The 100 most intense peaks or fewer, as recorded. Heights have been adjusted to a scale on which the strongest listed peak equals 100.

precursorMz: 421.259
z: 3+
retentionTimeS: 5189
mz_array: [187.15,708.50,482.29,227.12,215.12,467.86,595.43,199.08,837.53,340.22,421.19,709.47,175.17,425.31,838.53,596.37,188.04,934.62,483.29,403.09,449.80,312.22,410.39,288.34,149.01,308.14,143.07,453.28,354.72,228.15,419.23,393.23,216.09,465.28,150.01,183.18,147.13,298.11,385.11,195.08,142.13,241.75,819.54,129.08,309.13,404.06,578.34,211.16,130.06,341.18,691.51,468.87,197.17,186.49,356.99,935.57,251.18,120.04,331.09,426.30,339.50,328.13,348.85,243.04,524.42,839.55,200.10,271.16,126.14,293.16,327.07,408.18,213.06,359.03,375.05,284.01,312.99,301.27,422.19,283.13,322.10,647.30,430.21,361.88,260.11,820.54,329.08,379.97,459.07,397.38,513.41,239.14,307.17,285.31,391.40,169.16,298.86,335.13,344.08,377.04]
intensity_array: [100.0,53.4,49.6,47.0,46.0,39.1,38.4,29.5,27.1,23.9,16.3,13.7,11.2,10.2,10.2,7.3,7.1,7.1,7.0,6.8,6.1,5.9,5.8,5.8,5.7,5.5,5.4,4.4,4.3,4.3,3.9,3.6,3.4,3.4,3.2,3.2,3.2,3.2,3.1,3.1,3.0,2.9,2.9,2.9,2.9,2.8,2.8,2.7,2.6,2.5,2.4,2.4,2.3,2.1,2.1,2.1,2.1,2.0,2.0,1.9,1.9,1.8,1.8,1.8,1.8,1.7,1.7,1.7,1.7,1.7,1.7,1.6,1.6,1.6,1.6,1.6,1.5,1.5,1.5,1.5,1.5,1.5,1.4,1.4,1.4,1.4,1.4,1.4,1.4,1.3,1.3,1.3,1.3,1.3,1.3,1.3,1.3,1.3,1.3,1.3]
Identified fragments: y1 +R at 175.17, y2 +L at 288.34, y4 +GH at 482.29, y5 +I at 595.43, y5(3+) at 199.08, y6 +L at 708.50, y8 +PE at 934.62, y8(2+) at 467.86, b2 +TL at 215.12, y4-17 at 465.28, y6-17 at 691.51, b2-18 at 197.17, a2 at 187.15, y3 or b4 at 425.31, y7 or b8 at 837.53, y4 iso1 at 483.29, y5 iso1 at 596.37, y6 iso1 at 709.47, y8 iso1 at 935.57
Best match: TLIPELIGHLR
Estimated confidence: 99%
Could also be: none in contention
Formula: C58H100N16O15; Monoisotopic mass: 1260.7554 Da; Matched intensity: 61%; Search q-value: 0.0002; Precursor neutral mass: 1260.755 Da

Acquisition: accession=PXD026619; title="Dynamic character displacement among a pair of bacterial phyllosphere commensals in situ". The study covers Rhizobium sp. Leaf68 and Sphingomonas sp. Leaf257. The proteins underwent trypsin digestion. Spectra from Orbitrap Fusion, fragmentation method HCD. MS2 resolution: low (0.5 m/z tolerance).